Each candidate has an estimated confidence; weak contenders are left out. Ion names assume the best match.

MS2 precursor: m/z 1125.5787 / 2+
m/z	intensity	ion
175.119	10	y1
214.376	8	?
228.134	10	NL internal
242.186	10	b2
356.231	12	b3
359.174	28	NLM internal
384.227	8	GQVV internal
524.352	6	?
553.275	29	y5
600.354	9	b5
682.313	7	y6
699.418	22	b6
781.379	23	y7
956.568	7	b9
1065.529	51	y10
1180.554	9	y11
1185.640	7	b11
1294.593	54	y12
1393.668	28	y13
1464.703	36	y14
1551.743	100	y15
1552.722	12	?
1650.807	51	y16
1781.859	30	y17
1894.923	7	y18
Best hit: LKNLMVSAVNDGQVVEGGYTR (confidence 99%)
PTMs: none; Chemical formula: C96H160N28O32S; Monoisotopic mass: 2249.1474 Da; Error: -2.0 ppm; Explained intensity: 95%; Backbone bonds with an ion: 14 of 20; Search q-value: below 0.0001; Order taken from the database: L1-K2, G12-V14, G17-T20

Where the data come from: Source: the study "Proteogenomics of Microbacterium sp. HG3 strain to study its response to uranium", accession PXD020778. The sample was obtained from Microbacterium sp. Sample conditions: strain: HG3. Proteolysis: trypsin. The spectra were recorded on Q Exactive HF.